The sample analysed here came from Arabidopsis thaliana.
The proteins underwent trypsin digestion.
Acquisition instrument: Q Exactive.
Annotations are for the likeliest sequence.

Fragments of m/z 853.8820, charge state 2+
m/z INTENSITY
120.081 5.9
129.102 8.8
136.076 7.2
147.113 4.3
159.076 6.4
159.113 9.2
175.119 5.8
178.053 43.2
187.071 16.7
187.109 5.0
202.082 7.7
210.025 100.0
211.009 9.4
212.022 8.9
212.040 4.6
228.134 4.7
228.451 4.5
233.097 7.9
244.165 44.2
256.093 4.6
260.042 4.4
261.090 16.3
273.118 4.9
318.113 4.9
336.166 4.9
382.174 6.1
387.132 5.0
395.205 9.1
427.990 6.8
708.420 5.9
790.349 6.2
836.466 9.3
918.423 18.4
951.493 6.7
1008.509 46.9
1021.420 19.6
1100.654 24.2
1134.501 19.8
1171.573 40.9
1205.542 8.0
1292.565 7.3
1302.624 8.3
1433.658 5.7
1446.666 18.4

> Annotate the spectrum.
175.119 y1
395.205 y3
836.466 y7
951.493 y8
1008.509 y9
1171.573 y10
1302.624 y11
1446.666 y13
261.090 b2
318.113 b3
387.132 b4-H2O
233.097 a2
136.076 imm. Y

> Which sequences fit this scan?
MEGSMYGDQSLLGYR
Probability correct: 99%
Alternatives: none found
Probable second peptide in the scan: DALNSAIDEEMSADPK (2+, m/z 853.38): y1 147.113, b2 187.071, y2 244.165, y9 1021.420, y10 1134.501, y11 1205.542, y12 1292.565